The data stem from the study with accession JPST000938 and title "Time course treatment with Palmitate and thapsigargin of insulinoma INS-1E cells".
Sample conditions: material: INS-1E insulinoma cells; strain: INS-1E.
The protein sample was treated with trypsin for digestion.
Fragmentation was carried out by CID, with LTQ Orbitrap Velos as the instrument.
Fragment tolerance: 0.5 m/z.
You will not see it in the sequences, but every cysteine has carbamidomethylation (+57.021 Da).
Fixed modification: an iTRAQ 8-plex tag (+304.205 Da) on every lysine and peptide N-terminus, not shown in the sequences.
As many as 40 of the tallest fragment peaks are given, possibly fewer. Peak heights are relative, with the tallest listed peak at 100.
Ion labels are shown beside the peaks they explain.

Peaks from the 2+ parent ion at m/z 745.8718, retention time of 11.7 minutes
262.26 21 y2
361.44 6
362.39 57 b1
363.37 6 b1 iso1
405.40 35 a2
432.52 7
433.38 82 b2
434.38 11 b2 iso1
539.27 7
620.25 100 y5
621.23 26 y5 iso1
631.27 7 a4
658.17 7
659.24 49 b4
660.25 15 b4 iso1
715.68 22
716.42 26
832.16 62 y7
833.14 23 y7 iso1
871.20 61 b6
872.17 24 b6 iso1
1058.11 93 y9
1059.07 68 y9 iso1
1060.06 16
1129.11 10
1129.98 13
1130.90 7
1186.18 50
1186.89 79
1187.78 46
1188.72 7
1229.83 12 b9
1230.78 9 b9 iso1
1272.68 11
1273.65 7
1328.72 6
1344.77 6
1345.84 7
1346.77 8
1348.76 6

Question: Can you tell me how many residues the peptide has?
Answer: A total of 11 residues.

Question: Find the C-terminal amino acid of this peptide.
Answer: It is arginine (R).

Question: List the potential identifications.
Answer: GAPEPDTQESR (confident)

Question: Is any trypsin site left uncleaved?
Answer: No site was missed.